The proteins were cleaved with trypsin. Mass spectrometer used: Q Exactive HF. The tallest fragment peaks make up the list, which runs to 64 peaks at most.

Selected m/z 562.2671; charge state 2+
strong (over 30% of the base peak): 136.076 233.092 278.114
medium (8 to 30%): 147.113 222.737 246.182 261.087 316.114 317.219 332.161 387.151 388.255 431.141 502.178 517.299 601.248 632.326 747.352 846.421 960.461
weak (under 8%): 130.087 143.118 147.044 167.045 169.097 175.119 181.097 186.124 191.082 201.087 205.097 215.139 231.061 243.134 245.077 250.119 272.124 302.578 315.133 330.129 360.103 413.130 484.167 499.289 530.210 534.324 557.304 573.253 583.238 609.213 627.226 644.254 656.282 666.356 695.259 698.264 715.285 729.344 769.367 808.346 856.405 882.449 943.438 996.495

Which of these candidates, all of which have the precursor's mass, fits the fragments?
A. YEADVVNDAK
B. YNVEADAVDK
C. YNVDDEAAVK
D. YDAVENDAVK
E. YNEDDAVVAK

C (YNVDDEAAVK). b and y ion matches: 2 for A, 5 for B, 10 for C, 4 for D and 5 for E.

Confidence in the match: 99%
Labelled peaks: 130.087 (y1-NH3+), 136.076 (immonium Y), 147.113 (y1+), 201.087 (EA internal), 231.061 (DD internal), 245.077 (DE internal), 246.182 (y2+), 250.119 (a2+), 261.087 (b2-NH3+), 272.124 (EAA internal), 278.114 (b2+), 316.114 (DEA internal), 317.219 (y3+), 330.129 (VDD internal), 360.103 (DDE internal), 387.151 (DEAA internal), 388.255 (y4+), 431.141 (DDEA internal), 499.289 (y5-H2O+), 517.299 (y5+), 632.326 (y6+), 729.344 (y7-H2O+), 747.352 (y7+), 846.421 (y8+), 943.438 (y9-NH3+), 960.461 (y9+)